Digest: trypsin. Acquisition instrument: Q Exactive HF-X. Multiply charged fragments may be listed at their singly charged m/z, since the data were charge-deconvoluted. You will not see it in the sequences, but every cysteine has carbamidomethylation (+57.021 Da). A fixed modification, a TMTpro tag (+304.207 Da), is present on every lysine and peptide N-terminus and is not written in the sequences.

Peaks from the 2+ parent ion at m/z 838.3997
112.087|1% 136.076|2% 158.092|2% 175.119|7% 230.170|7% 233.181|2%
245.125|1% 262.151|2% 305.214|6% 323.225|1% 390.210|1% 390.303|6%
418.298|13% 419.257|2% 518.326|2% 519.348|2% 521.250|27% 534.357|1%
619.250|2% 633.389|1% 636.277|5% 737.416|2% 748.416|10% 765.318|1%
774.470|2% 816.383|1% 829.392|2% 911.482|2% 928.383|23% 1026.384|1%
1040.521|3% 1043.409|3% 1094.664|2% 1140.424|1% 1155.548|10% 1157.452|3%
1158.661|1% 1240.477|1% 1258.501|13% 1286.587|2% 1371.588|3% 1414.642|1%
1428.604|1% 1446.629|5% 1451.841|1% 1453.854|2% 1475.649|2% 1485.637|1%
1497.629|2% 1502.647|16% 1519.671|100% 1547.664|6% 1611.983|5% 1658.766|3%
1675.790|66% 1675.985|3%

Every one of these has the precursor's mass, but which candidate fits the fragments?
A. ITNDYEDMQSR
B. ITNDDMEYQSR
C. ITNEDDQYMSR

A (ITNDYEDMQSR). The b and y ions that match come to 19 for A, 13 for B and 9 for C.

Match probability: 0.99
Assigned peaks: 1675.790 p+ | 521.250 y4+ | 928.383 y7+ | 1258.501 y10+ | 418.298 b1+ | 1155.548 b7+ | 748.416 b4+ | 175.119 y1+ | 305.214 whole tag | 390.303 a1+ | 636.277 y5+ | 1157.452 y9+ | 1043.409 y8+ | 1040.521 b6+ | 911.482 b5+ | 136.076 immonium Y | 829.392 p-H2O++ | 519.348 b2+ | 619.250 y5-NH3+ | 158.092 y1-NH3+ | 262.151 y2+ | 1286.587 b8+ | 1140.424 y9-NH3+ | 245.125 y2-NH3+ | 1414.642 b9+ | 633.389 b3+ | 390.210 y3+ | 1026.384 y8-NH3+ | 112.087 immonium R-NH3 | 765.318 y6+